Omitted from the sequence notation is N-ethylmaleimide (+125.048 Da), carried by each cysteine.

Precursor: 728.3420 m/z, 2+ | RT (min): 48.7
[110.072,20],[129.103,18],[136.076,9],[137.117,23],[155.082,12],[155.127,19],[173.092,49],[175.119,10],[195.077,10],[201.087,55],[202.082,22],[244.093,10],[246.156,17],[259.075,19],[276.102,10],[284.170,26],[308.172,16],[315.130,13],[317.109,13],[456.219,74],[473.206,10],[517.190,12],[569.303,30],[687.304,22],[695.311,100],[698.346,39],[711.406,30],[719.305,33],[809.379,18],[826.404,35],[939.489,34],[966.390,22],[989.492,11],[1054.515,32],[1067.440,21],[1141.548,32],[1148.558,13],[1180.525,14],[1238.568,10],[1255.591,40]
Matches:
* AENSDLQEIGDEK[+8.0142], confident
Formula: C52[13C]6H94N14[15N]2O27
Error: +5.4 ppm
Explained intensity: 59%
Source protein: LD40680p (CG8185, Q7K4H1)
Protein positions: 474-486
Organism: Drosophila melanogaster
Neutral mass: 1454.669 Da
Order not fixed by the main ion series: A1-E2, G10-D11
Fragment ions: 456.219 is y4+, 201.087 is b2+, 173.092 is a2+, 1255.591 is y11+, 698.346 is y6+, 826.404 is y7+, 939.489 is y8+, 1141.548 is y10+, 1054.515 is y9+, 569.303 is y5+, 284.170 is y2+, 137.117 is y1-H2O+, 202.082 is int. NS, 155.127 is y1+, 809.379 is y7-NH3+, 315.130 is b3+, 317.109 is int. NSD, 517.190 is b5+, 1238.568 is y11-NH3+, 244.093 is int. EN

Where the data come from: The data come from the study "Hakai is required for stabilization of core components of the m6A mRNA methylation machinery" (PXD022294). Sampled organism(s): Drosophila melanogaster. Sample conditions: strain: S2R+; material: cells; silac mix: Hakai knockdown (heavy) vs lacZ control knockdown (light), forward. The sample was digested using trypsin. Mass spectrometer Q Exactive Plus, fragmentation HCD.